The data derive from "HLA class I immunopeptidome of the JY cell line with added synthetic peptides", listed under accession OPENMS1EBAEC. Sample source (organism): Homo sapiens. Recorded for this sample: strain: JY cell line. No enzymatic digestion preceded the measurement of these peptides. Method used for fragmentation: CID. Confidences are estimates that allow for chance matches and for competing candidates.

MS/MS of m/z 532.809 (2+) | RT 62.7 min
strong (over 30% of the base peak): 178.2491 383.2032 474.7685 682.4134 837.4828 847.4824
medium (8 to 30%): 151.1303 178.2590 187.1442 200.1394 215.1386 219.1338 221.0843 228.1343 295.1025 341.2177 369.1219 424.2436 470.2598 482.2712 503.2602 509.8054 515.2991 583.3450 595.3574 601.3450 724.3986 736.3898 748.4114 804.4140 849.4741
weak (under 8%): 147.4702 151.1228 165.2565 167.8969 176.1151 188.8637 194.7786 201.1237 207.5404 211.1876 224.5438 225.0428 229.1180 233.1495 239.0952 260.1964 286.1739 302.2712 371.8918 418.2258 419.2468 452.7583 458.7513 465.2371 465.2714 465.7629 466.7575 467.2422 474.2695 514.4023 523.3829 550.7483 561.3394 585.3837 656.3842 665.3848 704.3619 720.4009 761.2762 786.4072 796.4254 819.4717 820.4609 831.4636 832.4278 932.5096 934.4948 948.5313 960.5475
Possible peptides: {"NIIELVHQV": "confident"}
Elemental formula: C48H81N13O14; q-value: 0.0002; Protein match: Tyrosine-protein kinase SYK (SYK, P43405); Taxon: Homo sapiens
Marked peaks: a2 = 200.1394; b2 = 228.1343; y2-NH3 = 229.1180; b3 = 341.2177; y3 = 383.2032; y7^2+ = 419.2468; b4 = 470.2598; b8^2+ = 474.2695; y4 = 482.2712; b5 = 583.3450; y5 = 595.3574; b6-NH3 = 665.3848; b6 = 682.4134; y6 = 724.3986; b7 = 819.4717; y7-NH3 = 820.4609; y7 = 837.4828
Looks chimeric with: RIPAYFVTV/2 at m/z 533.31, with y2 = 219.1338; y4 = 465.2714; b5 = 601.3450; b6 = 748.4114; y7 = 796.4254; b7 = 847.4824; b8 = 948.5313